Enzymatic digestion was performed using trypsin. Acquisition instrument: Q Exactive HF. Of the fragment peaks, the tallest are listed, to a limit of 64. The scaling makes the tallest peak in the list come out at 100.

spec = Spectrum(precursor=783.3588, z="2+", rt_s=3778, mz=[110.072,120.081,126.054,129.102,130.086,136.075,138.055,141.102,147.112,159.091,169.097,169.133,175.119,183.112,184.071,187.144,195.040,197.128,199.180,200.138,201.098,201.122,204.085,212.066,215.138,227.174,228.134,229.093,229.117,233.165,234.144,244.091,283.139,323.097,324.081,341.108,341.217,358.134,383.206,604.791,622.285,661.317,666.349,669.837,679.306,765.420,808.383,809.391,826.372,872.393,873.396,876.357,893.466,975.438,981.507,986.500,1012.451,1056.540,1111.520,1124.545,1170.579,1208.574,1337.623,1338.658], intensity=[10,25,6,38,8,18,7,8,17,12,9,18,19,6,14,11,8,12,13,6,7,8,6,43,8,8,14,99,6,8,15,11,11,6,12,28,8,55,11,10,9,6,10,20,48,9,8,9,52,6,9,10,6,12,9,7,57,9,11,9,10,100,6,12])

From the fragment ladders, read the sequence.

The 2+ precursor at m/z 783.3588 corresponds to a neutral mass of 1564.703 Da.

y series, reading in from the C-terminus, initial value water plus a proton (19.018):
y1 147.112: +128.094 = K
y2 234.144: +87.032 = S
y ion 622.285: +388.141 = a gap, not read here
y ion 679.306: +57.021 = G
y ion 826.372: +147.066 = F
y ion 1012.451: +186.079 = W
y ion 1111.520: +99.069 = V
y ion 1208.574: +97.054 = P
y ion 1337.623: +129.049 = E
Difference between MH+ and the last y ion: 228.09 = a gap that may be M + P, or N + N (this step gives no order)

We read the b series from the N-terminus, starting from a proton (1.007):
b2 229.093: +228.086 = a gap that may be M + P, or N + N (this step gives no order)
b3 358.134: +129.041 = E

Combined: [228.086 Da]EPVWFG[388.141 Da]SK. These steps give only the mass of each gap.

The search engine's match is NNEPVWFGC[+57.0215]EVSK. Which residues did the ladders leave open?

228.086: NN, 228.086 by calculation
388.141: C[+57.0215]EV, 388.142 by calculation
Whole peptide: calculated 1564.698 Da, measured 1564.703.

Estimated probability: 0.99
Ion assignments: 120.081: imm. F, 129.102: y_1-18, 130.086: y_1-17, 147.112: y_1, 159.091: imm. W, 169.133: internal PV-28, 197.128: internal PV, 201.098: a_2, 201.122: internal EV-28, 212.066: b_2-17, 229.093: b_2, 229.117: internal EV, 234.144: y_2, 244.091: internal NE, 341.108: b_3-17, 358.134: b_3, 383.206: internal PVW, 604.791: y_10(2+), 622.285: y_5, 679.306: y_6, 826.372: y_7, 1012.451: y_8, 1111.520: y_9, 1208.574: y_10, 1337.623: y_11